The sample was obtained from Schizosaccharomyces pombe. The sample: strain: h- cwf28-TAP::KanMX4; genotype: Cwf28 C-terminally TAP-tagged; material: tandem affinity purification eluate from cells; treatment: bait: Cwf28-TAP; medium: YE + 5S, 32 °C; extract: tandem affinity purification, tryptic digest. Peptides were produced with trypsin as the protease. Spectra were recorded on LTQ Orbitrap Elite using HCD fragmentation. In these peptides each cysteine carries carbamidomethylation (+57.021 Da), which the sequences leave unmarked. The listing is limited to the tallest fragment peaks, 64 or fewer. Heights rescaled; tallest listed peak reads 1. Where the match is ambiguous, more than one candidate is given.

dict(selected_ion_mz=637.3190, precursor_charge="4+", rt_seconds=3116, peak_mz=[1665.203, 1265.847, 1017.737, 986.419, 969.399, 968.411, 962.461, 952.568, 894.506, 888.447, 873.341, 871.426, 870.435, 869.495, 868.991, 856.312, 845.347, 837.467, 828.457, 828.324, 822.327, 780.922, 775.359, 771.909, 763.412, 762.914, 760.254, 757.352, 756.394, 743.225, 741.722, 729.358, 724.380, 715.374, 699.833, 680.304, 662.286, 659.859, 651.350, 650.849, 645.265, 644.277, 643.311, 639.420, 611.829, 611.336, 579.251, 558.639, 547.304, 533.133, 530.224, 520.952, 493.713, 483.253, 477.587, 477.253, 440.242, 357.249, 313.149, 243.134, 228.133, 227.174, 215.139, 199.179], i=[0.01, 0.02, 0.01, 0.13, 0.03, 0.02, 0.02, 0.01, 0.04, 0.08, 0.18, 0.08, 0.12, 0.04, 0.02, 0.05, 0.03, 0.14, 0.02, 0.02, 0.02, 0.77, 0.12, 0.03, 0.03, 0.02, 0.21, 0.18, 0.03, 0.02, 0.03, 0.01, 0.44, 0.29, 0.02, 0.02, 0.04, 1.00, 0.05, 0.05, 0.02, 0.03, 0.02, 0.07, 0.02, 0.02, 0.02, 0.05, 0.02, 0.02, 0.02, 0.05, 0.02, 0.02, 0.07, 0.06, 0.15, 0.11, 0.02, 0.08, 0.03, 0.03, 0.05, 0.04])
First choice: LNSS(ph)YDLLIEPQSHETPGKPLK
Probability correct: 50%
Could also be: LNS(ph)SYDLLIEPQSHETPGKPLK - 45%
From protein: Pre-mRNA-splicing factor ATP-dependent RNA helicase-like protein cdc28 (cdc28, Q10752) | Species: Schizosaccharomyces pombe
Peaks accounted for (top candidate):
* 357.249 = y3
* 639.420 = y6
* 869.495 = y8
* 547.304 = y10++
* 611.336 = y11++
* 659.859 = y12++
* 440.242 = y12+++
* 724.380 = y13++
* 483.253 = y13+++
* 780.922 = y14++
* 520.952 = y14+++
* 837.467 = y15++
* 558.639 = y15+++
* 228.133 = b2
* 760.254 = b6
* 873.341 = b7
* 986.419 = b8
* 650.849 = y12-H2O++
* 651.350 = y12-NH3++
* 715.374 = y13-H2O++
* 771.909 = y14-H2O++
* 828.457 = y15-H2O++
* 662.286 = b6-H3PO4
* 743.225 = b6-NH3
* 775.359 = b7-H3PO4
* 856.312 = b7-NH3
* 888.447 = b8-H3PO4
* 968.411 = b8-H2O
* 969.399 = b8-NH3
* 845.347 = a7
* 199.179 = internal LL-CO
* 215.139 = internal IE-CO
* 227.174 = internal LL
* 243.134 = internal IE
* 313.149 = internal PQS
* 579.251 = internal PQSHE
* 680.304 = internal PQSHET